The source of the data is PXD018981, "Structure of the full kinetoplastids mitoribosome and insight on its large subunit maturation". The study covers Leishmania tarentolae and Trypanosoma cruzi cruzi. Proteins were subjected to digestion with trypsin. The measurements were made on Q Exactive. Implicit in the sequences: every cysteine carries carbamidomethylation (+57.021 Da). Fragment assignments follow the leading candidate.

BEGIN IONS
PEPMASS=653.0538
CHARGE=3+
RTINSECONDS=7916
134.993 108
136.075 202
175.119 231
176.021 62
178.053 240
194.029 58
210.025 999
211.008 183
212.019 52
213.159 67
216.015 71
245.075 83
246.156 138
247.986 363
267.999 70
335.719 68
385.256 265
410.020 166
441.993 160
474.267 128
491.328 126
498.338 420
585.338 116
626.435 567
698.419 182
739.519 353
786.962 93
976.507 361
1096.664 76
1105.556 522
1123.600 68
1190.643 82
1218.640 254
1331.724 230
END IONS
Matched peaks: immonium Y at 136.075; y1 at 175.119; b2 at 213.159; internal DE at 245.075; y3 at 385.256; y8 2+ at 491.328; y4 at 498.338; b5 at 585.338; y5 at 626.435; b6 at 698.419; y6 at 739.519; b13 2+ at 786.962; b8 at 976.507; y9 at 1096.664; b9 at 1105.556; a10 at 1190.643; b10 at 1218.640; b11 at 1331.724
Peptide call: VLRSEIYDELLKLPLR - confident, 99%
Matched intensity: 59%
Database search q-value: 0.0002
Measured neutral mass: 1956.140 Da